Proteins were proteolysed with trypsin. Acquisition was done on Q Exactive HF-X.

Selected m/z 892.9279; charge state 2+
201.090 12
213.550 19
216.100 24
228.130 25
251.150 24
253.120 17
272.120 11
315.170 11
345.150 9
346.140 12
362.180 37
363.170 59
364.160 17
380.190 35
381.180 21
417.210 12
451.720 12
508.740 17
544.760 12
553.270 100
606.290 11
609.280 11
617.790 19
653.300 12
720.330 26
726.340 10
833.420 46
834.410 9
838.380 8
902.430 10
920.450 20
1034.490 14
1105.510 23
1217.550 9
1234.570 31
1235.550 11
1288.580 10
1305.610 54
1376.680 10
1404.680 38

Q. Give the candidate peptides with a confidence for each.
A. HLEPENLSNAEAVQSF (99%)

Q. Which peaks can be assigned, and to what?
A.
mz,ion
553.270,b10(2+)
363.170,y3-H2O
1305.610,b12
833.420,b7
1404.680,b13
362.180,b3-H2O
380.190,b3
1234.570,b11
720.330,b6
216.100,int QS
251.150,b2
1105.510,b10
381.180,y3
920.450,b8
617.790,b11(2+)
508.740,b9-H2O(2+)
253.120,y2
1034.490,b9
451.720,b8-H2O(2+)
653.300,b12(2+)
544.760,b10-NH3(2+)
606.290,b5
609.280,b11-NH3(2+)
902.430,b8-H2O
1288.580,b12-NH3
1376.680,a13
1217.550,b11-NH3